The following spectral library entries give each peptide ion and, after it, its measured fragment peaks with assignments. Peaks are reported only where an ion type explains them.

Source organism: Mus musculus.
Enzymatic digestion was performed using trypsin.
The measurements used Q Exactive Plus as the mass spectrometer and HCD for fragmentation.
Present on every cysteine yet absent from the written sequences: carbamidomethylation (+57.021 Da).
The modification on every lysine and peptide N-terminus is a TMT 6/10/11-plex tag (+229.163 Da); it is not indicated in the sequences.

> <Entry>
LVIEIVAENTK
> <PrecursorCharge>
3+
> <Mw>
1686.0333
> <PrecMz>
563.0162
idx          mz           height       annotation
1            102.055      115          imm. E
2            143.117      32           VA-CO internal
3            171.112      47           VA internal
4            173.092      69           AE-CO internal
5            185.164      24           VI-CO internal
6            201.086      81           AE internal
7            213.159      25           VI internal
8            216.097      17           NT internal
9            230.160      22           y2-H2O++
10           230.169      415          whole tag
11           287.181      54           y3-H2O++
12           287.671      31           y3-NH3++
13           315.259      37           a1
14           343.253      150          b1
15           376.274      396          y1
16           414.326      21           a2
17           442.321      269          b2
18           459.311      37           y2-H2O
19           477.322      218          y2
20           555.405      236          b3
21           573.354      47           y3-H2O
22           574.337      97           y3-NH3
23           591.365      237          y3
24           656.452      69           a4
25           684.447      1000         b4
26           702.394      52           y4-H2O
27           703.380      56           y4-NH3
28           720.406      137          y4
29           769.536      44           a5
30           773.427      29           y5-H2O
31           774.418      65           y5-NH3
32           791.442      142          y5
33           797.530      488          b5
34           890.512      17           y6
35           896.597      71           b6
36           967.637      27           b7
$$$$
Posterior probability: 0.99

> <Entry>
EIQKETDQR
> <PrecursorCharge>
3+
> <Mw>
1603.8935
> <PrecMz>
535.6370
idx          mz           height       annotation
1            102.055      163          imm. E
2            157.108      37           y1-H2O
3            158.092      59           y1-NH3
4            175.119      209          y1
5            230.170      866          whole tag
6            285.166      63           y2-H2O
7            286.150      128          y2-NH3
8            303.177      1000         y2
9            331.217      37           a1
10           359.211      91           b1
11           418.203      83           y3
12           472.295      45           b2
13           543.831      52           b5++
14           651.867      547          b7++
15           703.376      63           KETD internal
$$$$
Posterior probability: 0.99

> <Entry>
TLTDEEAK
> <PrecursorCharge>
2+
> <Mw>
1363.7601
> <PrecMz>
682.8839
idx          mz           height       annotation
1            230.170      1000         whole tag
2            303.222      111          a1
3            331.217      330          b1
4            376.275      317          y1
5            416.306      75           a2
6            444.302      174          b2
7            447.312      214          y2
8            545.348      56           b3
9            576.353      89           y3
10           660.376      297          b4
11           673.880      109          prec-H2O++
12           705.395      193          y4
13           761.421      32           a5
14           789.417      95           b5
15           820.424      81           y5
16           918.458      94           b6
17           921.469      109          y6
18           989.495      54           b7
19           1034.555     61           y7
$$$$
Posterior probability: 0.99

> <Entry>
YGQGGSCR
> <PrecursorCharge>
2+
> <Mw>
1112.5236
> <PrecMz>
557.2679
idx          mz           height       annotation
1            112.087      48           imm. R-NH3
2            133.043      73           imm. C(cam)
3            136.075      42           imm. Y
4            158.092      91           y1-NH3
5            175.118      208          y1
6            230.169      1000         whole tag
7            318.122      78           y2-NH3
8            335.147      18           y2
9            365.238      64           a1
10           393.233      39           b1
11           450.254      39           b2
12           536.222      19           y5
13           548.260      18           prec-H2O++
14           578.311      57           b3
15           635.334      34           b4
16           664.362      20           a5
17           692.354      72           b5
18           721.301      73           y7
19           751.391      50           a6
20           761.376      17           b6-H2O
21           779.384      60           b6
$$$$
Posterior probability: 0.99

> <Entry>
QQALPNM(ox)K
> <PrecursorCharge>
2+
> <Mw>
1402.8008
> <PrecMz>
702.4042
idx          mz           height       annotation
1            230.169      258          whole tag
2            330.232      50           a1
3            358.227      123          b1
4            376.273      63           y1
5            458.290      22           a2
6            459.311      32           y2-CH4SO
7            486.285      111          b2
8            529.325      38           a3
9            557.321      217          b3
10           573.352      17           y3-CH4SO
11           642.411      39           a4
12           670.404      1000         b4
13           734.403      48           y4
14           783.490      29           y5-CH4SO
15           853.503      18           a6
16           854.523      32           y6-CH4SO
17           881.497      10           b6
18           982.579      10           y7-CH4SO
$$$$
Posterior probability: 0.98

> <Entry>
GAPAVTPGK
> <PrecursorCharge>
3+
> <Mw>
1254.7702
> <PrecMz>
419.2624
idx          mz           height       annotation
1            173.127      23           VT-CO internal
2            201.123      55           VT internal
3            230.169      497          whole tag
4            265.677      521          y3++
5            287.191      101          b1
6            330.232      173          a2
7            358.227      519          b2
8            376.274      285          y1
9            433.296      771          y2
10           455.280      92           b3
11           498.322      301          a4
12           526.317      1000         b4
13           530.348      635          y3
14           597.390      207          a5
15           625.384      318          b5
16           631.395      43           y4
17           698.437      14           a6
18           726.431      39           b6
$$$$
Posterior probability: 0.99